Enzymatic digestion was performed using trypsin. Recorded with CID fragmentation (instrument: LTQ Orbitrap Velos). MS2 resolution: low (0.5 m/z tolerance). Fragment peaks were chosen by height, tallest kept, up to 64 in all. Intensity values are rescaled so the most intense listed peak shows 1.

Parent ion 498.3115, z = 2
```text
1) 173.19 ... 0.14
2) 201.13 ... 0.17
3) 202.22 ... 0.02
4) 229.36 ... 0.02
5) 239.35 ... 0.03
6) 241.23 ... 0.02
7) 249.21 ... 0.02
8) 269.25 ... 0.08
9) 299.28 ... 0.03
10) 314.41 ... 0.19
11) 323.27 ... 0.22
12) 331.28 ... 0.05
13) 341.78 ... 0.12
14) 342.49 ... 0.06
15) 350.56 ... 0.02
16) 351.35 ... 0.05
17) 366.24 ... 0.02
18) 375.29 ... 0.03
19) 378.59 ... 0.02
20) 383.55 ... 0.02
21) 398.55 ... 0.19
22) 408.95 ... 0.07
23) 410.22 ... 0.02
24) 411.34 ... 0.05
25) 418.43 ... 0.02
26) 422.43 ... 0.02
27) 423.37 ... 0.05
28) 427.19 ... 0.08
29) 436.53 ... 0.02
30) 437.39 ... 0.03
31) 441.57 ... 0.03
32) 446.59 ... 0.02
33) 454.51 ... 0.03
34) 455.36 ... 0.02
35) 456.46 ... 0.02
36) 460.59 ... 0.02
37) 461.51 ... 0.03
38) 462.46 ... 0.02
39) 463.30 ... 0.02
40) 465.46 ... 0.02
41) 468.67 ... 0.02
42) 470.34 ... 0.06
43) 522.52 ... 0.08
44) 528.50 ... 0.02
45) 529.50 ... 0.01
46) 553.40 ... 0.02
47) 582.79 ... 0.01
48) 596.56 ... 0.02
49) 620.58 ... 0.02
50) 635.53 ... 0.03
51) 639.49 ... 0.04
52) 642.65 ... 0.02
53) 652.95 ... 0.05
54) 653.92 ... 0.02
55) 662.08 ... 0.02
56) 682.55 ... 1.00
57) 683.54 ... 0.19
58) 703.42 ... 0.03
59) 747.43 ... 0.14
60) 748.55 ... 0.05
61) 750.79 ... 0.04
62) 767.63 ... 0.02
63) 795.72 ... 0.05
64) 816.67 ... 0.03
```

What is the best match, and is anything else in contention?
SLIPDIKPL, very high

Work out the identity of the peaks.
682.55 -> y6+ | 398.55 -> y7++ | 683.54 -> y6+ 13C | 314.41 -> b3+ | 201.13 -> b2+ | 173.19 -> a2+ | 341.78 -> y6++ | 470.34 -> y4+ | 795.72 -> y7+ | 411.34 -> b4+ | 639.49 -> b6+